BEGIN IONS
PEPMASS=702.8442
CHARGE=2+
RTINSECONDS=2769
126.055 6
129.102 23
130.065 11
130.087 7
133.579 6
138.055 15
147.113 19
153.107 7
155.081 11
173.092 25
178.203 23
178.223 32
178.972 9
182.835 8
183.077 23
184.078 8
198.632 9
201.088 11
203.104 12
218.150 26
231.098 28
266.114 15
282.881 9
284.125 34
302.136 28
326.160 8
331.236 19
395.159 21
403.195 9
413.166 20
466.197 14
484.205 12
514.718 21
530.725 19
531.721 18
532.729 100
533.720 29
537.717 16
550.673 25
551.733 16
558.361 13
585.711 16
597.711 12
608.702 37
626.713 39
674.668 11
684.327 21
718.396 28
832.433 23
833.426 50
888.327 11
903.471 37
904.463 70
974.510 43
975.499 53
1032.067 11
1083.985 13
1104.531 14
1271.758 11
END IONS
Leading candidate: EATEAANC[+57.0215]NLLAK, probability 0.99
Mods: carbamidomethylation on C8
Elemental formula: C57H97N17O22S
Calculated mass: 1403.6715 Da
Precursor mass error: +1.7 ppm
Backbone bonds with an ion: 10 of 12
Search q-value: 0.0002
Fragment matches: 974.510 is y9 | 903.471 is y8 | 284.125 is b3-18 | 718.396 is y6 | 302.136 is b3 | 218.150 is y2 | 173.092 is a2 | 832.433 is y7 | 183.077 is b2-18 | 129.102 is y1-18 | 413.166 is b4-18 | 331.236 is y3 | 147.113 is y1 | 558.361 is y5 | 484.205 is b5-18 | 201.088 is b2 | 184.078 is b2-18 13C | 130.087 is y1-17

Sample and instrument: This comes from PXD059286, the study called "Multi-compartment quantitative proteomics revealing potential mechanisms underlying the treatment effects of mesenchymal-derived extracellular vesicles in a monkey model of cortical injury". The analysed material came from Macaca mulatta. Aged female rhesus monkeys received a cortical injury to the hand area of primary motor cortex and were given intravenous vehicle (PBS) or mesenchymal stromal cell-derived extracellular vesicles; brain tissue, CSF and plasma proteomes were profiled over time. These runs are depleted plasma collected 14 days after injury, before the second infusion, from six monkeys. The proteins were cleaved with trypsin. Mass spectrometer: Orbitrap Fusion Lumos. Fragmentation method: HCD.